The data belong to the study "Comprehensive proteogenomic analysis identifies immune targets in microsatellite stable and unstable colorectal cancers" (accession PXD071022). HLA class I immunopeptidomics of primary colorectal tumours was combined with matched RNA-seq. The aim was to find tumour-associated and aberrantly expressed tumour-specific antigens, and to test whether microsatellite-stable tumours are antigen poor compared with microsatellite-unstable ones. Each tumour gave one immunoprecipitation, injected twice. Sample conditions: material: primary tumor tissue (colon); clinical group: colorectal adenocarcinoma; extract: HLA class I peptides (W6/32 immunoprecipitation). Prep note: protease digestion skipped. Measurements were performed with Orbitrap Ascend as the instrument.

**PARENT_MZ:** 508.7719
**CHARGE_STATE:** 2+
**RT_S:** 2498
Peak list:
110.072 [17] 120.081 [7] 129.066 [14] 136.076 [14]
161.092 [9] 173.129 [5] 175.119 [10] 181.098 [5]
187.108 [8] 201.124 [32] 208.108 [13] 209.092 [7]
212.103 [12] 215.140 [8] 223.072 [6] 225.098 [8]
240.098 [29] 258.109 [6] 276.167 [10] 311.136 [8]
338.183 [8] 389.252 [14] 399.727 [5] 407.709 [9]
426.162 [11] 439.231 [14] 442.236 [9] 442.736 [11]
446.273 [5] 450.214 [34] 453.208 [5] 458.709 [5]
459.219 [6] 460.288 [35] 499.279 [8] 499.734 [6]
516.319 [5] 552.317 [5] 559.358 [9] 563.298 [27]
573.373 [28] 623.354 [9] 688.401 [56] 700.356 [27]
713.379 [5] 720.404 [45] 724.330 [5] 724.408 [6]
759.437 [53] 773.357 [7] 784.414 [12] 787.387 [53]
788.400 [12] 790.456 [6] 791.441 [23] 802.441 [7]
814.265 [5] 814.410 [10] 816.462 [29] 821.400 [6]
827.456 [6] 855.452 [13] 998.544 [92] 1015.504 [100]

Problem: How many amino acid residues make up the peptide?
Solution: 9 residues in total.

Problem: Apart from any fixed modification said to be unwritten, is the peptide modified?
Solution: None.

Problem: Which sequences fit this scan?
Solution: {"EQADIALTR": "very high, 99%"}

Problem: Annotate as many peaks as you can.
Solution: y1 175.119, b2-H2O 240.098, b2 258.109, y2 276.167, b3-H2O 311.136, y3 389.252, b4-H2O 426.162, y4 460.288, y5 573.373, y6 688.401, y7 759.437
Probable co-eluting peptide: DISHIGSMR (2+), giving y4 450.214, b4 453.208, y5 563.298, y6 700.356, y7 787.387